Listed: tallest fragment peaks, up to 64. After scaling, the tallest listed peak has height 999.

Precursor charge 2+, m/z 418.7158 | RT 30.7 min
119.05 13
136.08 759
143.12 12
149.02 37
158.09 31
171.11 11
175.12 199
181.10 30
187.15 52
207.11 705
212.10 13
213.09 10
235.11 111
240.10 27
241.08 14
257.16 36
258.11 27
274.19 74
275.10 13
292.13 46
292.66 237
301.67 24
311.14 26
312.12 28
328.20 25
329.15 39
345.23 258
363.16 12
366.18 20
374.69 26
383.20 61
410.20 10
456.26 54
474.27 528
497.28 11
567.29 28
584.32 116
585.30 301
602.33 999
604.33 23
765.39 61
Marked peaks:
imm(Y): 136.08
int. AV-28: 143.12
y1-17: 158.09
int. AV: 171.11
y1: 175.12
a2: 207.11
b2: 235.11
int. QE-18: 240.10
y2-17: 257.16
int. QE: 258.11
y2: 274.19
int. YQ: 292.13
y5-18^2: 292.66
y5^2: 301.67
int. QEA-18: 311.14
y3-17: 328.20
int. QEA: 329.15
y3: 345.23
b3: 363.16
y6-17^2: 374.69
y6^2: 383.20
precursor-17^2: 410.20
y4-18: 456.26
y4: 474.27
y5-18: 584.32
y5-17: 585.30
y5: 602.33
y6: 765.39
Candidate sequences:
1. AYQEAVR	strong
Mods: none
Theoretical neutral mass: 835.4188 Da
Intensity explained: 94%
Cleavages seen: 6 of 6
From protein: TIR domain-containing adapter molecule 1 (TICAM1, Q8IUC6)
Residues: 117-123
Residues the ladder does not order: none

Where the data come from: Sample origin: Homo sapiens. Peptide fragmentation: HCD.